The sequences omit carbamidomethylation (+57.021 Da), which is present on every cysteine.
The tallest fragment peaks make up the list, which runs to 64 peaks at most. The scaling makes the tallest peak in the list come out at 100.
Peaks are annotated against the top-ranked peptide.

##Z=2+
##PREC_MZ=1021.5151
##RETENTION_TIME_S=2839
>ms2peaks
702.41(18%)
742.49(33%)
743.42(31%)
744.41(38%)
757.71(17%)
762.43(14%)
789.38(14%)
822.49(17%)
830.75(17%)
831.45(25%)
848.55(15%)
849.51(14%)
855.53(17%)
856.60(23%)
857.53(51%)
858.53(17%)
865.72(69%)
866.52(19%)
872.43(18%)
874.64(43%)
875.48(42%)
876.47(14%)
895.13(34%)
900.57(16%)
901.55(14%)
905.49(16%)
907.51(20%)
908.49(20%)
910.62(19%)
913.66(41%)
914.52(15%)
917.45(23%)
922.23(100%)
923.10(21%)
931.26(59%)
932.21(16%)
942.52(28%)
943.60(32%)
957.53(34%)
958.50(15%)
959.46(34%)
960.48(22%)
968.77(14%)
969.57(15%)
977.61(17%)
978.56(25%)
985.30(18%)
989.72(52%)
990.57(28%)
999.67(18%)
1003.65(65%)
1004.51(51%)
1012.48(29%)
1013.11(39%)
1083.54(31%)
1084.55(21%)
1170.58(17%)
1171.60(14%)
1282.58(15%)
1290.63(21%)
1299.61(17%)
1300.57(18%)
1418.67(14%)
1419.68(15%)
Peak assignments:
744.41: b6
855.53: b7-NH3
872.43: b7
874.64: b15++
942.52: b8-NH3
957.53: y16++
959.46: b8
960.48: b8 iso1
1012.48: prec-H2O++
1083.54: y9
1084.55: y9 iso1
1170.58: y10
1171.60: y10 iso1
1290.63: b11
1418.67: b12
1419.68: b12 iso1
Best hit: QILMEEKSPSFQLESLY
Estimated confidence: 0.99
Elemental formula: C92H144N20O30S
Calculated mass: 2041.0078 Da
Share of listed intensity explained: 23%
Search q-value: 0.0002
Observed mass: 2041.016 Da
Peptide ends: one end was not made by the enzyme
Stretches of unproven order: I2-E6, P9-F11, L13-S15, L16-Y17

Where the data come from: Experimental condition: run type: standard; material: synthetic tryptic peptide pool. Measured on Orbitrap Fusion ETD (CID). Fragment tolerance: 0.5 m/z. The sample consists of synthetic peptides.